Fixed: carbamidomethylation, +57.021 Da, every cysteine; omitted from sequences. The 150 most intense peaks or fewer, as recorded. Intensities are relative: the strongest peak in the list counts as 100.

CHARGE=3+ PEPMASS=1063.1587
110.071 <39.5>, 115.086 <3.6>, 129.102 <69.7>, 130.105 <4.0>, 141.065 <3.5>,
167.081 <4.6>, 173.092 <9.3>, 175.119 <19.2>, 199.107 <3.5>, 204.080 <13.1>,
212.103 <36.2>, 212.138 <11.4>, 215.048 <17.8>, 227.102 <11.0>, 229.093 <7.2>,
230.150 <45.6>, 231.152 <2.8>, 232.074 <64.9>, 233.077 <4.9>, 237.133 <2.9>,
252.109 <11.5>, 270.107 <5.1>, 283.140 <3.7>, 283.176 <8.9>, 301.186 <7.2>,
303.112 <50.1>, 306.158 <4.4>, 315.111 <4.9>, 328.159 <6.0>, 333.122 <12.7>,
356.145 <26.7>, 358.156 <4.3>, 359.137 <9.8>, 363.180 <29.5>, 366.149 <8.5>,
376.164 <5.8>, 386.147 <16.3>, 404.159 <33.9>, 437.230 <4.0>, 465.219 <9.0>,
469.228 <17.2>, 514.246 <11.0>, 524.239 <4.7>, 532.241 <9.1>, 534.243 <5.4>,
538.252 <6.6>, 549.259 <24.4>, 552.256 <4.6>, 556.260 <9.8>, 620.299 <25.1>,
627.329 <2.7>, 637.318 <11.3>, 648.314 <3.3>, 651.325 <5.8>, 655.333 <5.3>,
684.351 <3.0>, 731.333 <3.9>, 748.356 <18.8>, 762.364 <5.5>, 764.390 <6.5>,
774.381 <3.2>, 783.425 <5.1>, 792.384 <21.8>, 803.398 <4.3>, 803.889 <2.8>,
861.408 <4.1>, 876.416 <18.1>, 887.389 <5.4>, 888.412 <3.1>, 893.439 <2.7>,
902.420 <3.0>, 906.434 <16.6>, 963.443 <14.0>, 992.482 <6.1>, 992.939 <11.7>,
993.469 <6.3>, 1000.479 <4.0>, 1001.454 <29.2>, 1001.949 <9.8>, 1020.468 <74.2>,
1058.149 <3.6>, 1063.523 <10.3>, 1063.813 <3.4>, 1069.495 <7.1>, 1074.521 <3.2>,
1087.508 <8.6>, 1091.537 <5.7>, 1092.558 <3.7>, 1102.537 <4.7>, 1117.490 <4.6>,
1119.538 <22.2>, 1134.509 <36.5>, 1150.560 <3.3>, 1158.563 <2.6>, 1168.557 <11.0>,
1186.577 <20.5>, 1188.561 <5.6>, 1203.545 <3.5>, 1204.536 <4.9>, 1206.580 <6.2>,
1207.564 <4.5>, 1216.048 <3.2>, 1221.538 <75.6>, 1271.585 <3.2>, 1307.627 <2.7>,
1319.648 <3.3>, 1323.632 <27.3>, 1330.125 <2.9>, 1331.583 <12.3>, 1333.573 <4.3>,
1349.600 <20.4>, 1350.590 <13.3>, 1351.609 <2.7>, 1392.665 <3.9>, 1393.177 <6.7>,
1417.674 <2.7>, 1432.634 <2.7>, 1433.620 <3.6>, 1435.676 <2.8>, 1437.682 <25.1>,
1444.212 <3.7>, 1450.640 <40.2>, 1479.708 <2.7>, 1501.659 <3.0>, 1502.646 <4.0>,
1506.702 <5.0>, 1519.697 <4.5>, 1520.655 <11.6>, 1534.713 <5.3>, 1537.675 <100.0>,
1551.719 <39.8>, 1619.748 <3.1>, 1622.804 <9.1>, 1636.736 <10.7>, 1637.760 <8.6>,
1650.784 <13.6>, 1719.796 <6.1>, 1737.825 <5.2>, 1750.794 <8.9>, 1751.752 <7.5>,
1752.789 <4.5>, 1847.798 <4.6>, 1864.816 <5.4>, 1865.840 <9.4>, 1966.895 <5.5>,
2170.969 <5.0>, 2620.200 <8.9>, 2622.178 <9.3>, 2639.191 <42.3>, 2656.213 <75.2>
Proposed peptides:
1. ACATKPEELSVHNNVSTQSNGSQQAWGMR 99%
Modifications: only the fixed ones
Elemental formula: C130H207N43O47S2
Error: -0.9 ppm
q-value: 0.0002
Observed mass: 3186.454 Da
Order not shown by the fragments: A1-C2, P6-E8
Fragment annotation:
y1	175.12
y2	306.16
y3	363.18
y4	549.26
y5	620.30
y6	748.36
y7	876.42
y8	963.44
y9	1020.47
y10	1134.51
y11	1221.54
y12	1349.60
y13	1450.64
y14	1537.68
y15	1636.74
y16	1750.79
y17	1864.82
y18 2+	1001.45
y24	2656.21
y25 2+	1392.67
b2	232.07
b3	303.11
b4	404.16
b8	887.39
b9	1000.48
b10	1087.51
b11	1186.58
b12	1323.63
b13	1437.68
b14	1551.72
b15	1650.78
b16	1737.83
b25	2639.19
y4-NH3	532.24
y6-NH3	731.33
y10-NH3	1117.49
y11-H2O	1203.55
y12-H2O	1331.58
y13-H2O	1432.63
y13-NH3	1433.62
y14-NH3	1520.66
y17-NH3	1847.80
y18-NH3 2+	992.94
y20-NH3	2170.97
y23-NH3 2+	1271.59
b4-H2O	386.15
b5-H2O	514.25
b10-H2O	1069.50
b11-H2O	1168.56
b16-H2O	1719.80
b25-NH3	2622.18
a2	204.08
a4	376.16
internal-AT	173.09
internal-PE-CO	199.11
internal-TK-H2O	212.14
internal-PE	227.10
internal-NN	229.09
internal-TK	230.15
internal-VH	237.13
internal-HN	252.11
internal-ATK-H2O	283.18
internal-ATK	301.19
internal-CAT-H2O	315.11
internal-NNV	328.16
internal-CAT	333.12
internal-PEE	356.15
internal-HNN	366.15
internal-VHNN	465.22
internal-PEEL	469.23
internal-PEELS	556.26
internal-PEELSV	655.33
immonium H	110.07
internal-TK M+1	231.15
b2 M+1	233.08
y18 2+ M+1	1001.95
y25 2+ M+1	1393.18

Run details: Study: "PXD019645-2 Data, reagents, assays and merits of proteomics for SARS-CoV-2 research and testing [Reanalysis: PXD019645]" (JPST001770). The digest was prepared with trypsin. The data come from Orbitrap Fusion Lumos.